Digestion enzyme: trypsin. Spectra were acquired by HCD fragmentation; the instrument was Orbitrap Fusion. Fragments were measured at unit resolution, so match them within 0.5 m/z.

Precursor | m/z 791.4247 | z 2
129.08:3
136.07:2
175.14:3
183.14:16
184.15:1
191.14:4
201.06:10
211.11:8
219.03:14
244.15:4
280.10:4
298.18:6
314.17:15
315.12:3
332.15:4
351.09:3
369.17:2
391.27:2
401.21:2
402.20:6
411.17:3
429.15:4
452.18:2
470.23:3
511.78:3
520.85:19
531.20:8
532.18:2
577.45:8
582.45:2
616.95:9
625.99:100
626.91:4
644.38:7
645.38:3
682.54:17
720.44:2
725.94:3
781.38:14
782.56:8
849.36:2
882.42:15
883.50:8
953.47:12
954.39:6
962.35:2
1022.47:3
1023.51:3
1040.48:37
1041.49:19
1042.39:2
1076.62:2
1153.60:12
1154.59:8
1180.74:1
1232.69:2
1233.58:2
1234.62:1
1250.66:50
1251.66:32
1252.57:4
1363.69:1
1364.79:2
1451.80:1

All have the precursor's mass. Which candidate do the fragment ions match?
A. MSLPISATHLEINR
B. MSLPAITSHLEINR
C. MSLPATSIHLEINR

Answer A: MSLPISATHLEINR.

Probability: 0.99
Ions assigned:
ion	m/z
y(11)(2+)	625.99
y(11)	1250.66
y(9)	1040.48
y(11) M+1	1251.66
y(9) M+1	1041.49
y(9)(2+)	520.85
y(12)(2+)	682.54
y(7)	882.42
b(3)-H2O	314.17
b(2)	219.03
y(6)	781.38
y(8)	953.47
y(10)	1153.60
b(2)-H2O	201.06
y(11)-H2O(2+)	616.95
y(4)	531.20
y(10) M+1	1154.59
y(7) M+1	883.50
y(10)(2+)	577.45
y(5)	644.38
y(8) M+1	954.39
y(3)	402.20
a(2)	191.14
b(3)	332.15
b(4)	429.15
b(4)-H2O	411.17
y(1)	175.14
y(5) M+1	645.38
y(9)-H2O(2+)	511.78
y(13)(2+)	725.94
y(9)-H2O	1022.47
a(4)	401.21
y(4) M+1	532.18
y(11)-H2O	1232.69
y(11)-NH3	1233.58
y(11)-NH3 M+1	1234.62
y(12)	1363.69